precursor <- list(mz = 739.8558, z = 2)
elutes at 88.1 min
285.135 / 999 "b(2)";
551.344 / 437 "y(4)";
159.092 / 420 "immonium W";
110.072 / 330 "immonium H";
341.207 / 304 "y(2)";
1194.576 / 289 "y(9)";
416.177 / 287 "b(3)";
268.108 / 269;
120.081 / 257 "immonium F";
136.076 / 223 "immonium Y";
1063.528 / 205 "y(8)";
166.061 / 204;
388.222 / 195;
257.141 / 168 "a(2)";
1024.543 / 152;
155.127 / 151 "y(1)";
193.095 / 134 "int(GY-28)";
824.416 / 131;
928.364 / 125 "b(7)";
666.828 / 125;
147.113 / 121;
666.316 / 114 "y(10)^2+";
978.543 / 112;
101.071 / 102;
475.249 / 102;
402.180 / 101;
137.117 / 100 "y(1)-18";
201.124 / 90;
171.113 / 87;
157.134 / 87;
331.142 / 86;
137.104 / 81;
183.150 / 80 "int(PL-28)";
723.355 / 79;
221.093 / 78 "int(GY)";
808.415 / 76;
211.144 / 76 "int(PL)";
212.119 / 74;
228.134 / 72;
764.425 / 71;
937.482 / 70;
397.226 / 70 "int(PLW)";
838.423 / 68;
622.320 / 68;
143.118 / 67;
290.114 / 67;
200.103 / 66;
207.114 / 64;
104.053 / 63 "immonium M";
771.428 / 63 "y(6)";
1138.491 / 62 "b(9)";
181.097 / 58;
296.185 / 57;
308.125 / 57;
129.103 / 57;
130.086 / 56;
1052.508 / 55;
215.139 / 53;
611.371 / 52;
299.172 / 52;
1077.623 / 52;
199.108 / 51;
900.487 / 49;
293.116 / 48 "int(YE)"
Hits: {"FHMYEGYPLWK[Label:13C(6)15N(2)]": "near certain, 99%"}
Mods: a heavy SILAC label on K11; Theoretical neutral mass: 1477.6944 Da; Mass error: +1.8 ppm; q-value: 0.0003; Protein's organism: Homo sapiens

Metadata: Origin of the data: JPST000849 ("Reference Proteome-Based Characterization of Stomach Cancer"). The sample originates from Homo sapiens. Experimental condition: strain: SNU-1; material: cells; health: stomach cancer; fraction: fraction 7. For digestion, trypsin was used. The instrument was Q Exactive, and the fragmentation method was HCD.